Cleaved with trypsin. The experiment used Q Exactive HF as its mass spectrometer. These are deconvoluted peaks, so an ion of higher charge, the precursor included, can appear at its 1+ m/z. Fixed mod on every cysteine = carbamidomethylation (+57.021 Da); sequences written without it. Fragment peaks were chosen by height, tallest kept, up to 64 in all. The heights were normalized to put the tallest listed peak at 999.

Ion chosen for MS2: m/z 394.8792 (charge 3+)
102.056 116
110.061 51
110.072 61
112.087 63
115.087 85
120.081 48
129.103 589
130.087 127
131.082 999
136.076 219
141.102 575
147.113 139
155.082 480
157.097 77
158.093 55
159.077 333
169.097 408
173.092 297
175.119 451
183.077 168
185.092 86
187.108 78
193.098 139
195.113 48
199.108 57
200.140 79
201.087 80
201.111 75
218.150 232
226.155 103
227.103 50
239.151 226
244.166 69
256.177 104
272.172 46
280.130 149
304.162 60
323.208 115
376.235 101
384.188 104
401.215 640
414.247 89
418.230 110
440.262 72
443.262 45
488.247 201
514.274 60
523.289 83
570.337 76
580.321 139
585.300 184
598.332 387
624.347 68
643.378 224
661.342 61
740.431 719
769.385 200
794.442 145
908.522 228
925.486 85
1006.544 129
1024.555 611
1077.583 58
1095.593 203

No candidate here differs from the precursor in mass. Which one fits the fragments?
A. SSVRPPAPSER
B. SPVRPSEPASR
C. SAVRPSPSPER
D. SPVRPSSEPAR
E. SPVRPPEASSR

The answer is C.

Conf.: 0.99
Marked peaks: y1 at 175.119, y2 at 304.162, y3 at 401.215, y3²⁺ at 201.111, y4 at 488.247, y5 at 585.300, y7 at 769.385, y8 at 925.486, y9 at 1024.555, y10 at 1095.593, b2 at 159.077, b4 at 414.247, b6 at 598.332, y1-NH3 at 158.093, y3-NH3 at 384.188, y9-H2O at 1006.544, y10-H2O at 1077.583, b6-H2O at 580.321, a2 at 131.082, a6 at 570.337, PS-CO internal at 157.097, PS internal at 185.092, PE-CO internal at 199.108, PE internal at 227.103, VR internal at 256.177, VRPS internal at 440.262, Imm-E at 102.056, Imm-R-NH3 at 112.087